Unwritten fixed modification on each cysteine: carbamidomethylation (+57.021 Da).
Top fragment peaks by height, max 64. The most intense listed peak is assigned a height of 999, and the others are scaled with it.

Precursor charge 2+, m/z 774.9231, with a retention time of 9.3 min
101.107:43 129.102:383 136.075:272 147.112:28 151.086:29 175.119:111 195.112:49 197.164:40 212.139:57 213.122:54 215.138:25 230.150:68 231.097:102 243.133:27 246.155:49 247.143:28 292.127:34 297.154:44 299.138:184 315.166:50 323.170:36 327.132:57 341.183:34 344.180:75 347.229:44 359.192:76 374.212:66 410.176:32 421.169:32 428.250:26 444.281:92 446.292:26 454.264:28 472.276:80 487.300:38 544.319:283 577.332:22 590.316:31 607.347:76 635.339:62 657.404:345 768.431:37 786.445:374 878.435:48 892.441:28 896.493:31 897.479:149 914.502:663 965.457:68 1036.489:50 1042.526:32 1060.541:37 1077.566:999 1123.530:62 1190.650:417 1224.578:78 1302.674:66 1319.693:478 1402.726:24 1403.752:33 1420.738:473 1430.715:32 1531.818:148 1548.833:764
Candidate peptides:
* KTELYQELGLQAR, high, 99%
Theoretical neutral mass: 1547.8308 Da; Bonds covered: 12 of 12; Observed mass: 1547.832 Da; Residues whose order the peaks leave open: none
Marked peaks:
101.107 43 a1
129.102 383 unassigned
136.075 272 immonium Y
147.112 28 unassigned
151.086 29 unassigned
175.119 111 y1
195.112 49 unassigned
197.164 40 unassigned
212.139 57 b2-H2O
213.122 54 b2-NH3
215.138 25 internal-EL-CO
230.150 68 b2
231.097 102 internal-TE
243.133 27 internal-EL
246.155 49 y2
247.143 28 unassigned
292.127 34 internal-YQ
297.154 44 unassigned
299.138 184 unassigned
315.166 50 unassigned
323.170 36 unassigned
327.132 57 unassigned
341.183 34 b3-H2O
344.180 75 internal-TEL
347.229 44 unassigned
359.192 76 b3
374.212 66 y3
410.176 32 unassigned
421.169 32 internal-YQE
428.250 26 unassigned
444.281 92 a4
446.292 26 unassigned
454.264 28 b4-H2O
472.276 80 b4
487.300 38 y4
544.319 283 y5
577.332 22 unassigned
590.316 31 unassigned
607.347 76 a5
635.339 62 b5
657.404 345 y6
768.431 37 y7-H2O
786.445 374 y7
878.435 48 unassigned
892.441 28 b7
896.493 31 y8-H2O
897.479 149 y8-NH3
914.502 663 y8
965.457 68 unassigned
1036.489 50 unassigned
1042.526 32 unassigned
1060.541 37 y9-NH3
1077.566 999 y9
1123.530 62 unassigned
1190.650 417 y10
1224.578 78 unassigned
1302.674 66 y11-NH3
1319.693 478 y11
1402.726 24 y12-H2O
1403.752 33 unassigned
1420.738 473 y12
1430.715 32 unassigned
1531.818 148 unassigned
1548.833 764 prec

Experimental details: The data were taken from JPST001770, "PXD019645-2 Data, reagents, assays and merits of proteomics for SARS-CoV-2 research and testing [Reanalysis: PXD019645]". Cell line proteomes, deep-scale with peptide fractionation; LC-MS/MS on an Orbitrap Fusion Lumos; reanalysed with MaxQuant. The protein sample was treated with trypsin for digestion. Tandem mass spectra were obtained on Orbitrap Fusion Lumos.